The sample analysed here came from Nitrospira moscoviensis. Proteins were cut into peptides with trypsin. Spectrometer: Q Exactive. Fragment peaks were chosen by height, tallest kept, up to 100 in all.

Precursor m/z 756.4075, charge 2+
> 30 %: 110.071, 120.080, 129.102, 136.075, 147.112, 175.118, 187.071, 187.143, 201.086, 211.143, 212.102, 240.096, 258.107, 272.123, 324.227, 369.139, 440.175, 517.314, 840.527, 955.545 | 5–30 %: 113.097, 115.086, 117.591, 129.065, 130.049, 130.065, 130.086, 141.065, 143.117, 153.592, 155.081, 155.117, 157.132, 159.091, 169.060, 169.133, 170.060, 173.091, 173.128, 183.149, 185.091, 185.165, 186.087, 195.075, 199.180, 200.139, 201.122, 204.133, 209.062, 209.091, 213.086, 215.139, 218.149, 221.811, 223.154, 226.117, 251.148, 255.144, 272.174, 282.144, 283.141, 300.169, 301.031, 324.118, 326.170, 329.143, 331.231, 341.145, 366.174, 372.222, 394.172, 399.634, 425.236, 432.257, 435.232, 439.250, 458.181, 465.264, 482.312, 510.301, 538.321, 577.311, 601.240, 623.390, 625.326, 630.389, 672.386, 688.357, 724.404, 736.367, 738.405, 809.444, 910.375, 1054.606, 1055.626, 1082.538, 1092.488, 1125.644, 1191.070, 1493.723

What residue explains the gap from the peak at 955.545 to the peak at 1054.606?
Between the peaks lies a gap of 99.061, matching valine (V), for which the residue mass is 99.068.

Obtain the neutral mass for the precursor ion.
Neutral mass: 1510.800 Da; formula: (m/z − 1.00728) × 2.

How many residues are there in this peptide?
Residues: 14.

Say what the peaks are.
129.102 -> y1-H2O, 130.086 -> y1-NH3, 147.112 -> y1, 159.091 -> W immonium, 169.060 -> b2-H2O, 187.071 -> b2, 200.139 -> y2-H2O, 201.122 -> y2-NH3, 218.149 -> y2, 240.096 -> b3-H2O, 258.107 -> b3, 272.123 -> internal AEA, 324.227 -> internal PLL, 326.170 -> internal DPL, 329.143 -> internal GAEA, 331.231 -> y3, 369.139 -> b4-H2O, 425.236 -> internal VDPL, 439.250 -> internal DPLL, 440.175 -> b5-H2O, 458.181 -> b5, 510.301 -> internal PLLW, 517.314 -> y4, 623.390 -> internal PLLWL, 630.389 -> y5, 840.527 -> y7, 955.545 -> y8, 1054.606 -> y9, 1125.644 -> y10

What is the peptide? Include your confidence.
EGAEAVDPLLWLAK (prob. 99%)

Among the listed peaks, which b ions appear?
b2, b3 and b5.

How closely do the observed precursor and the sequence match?
Taking 756.4088 as the calculated m/z, the error equals -1.8 ppm.

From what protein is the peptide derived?
Putative Murein hydrolase EnvC (NITMOv2_3559, A0A0K2GG90), residues 379 to 392.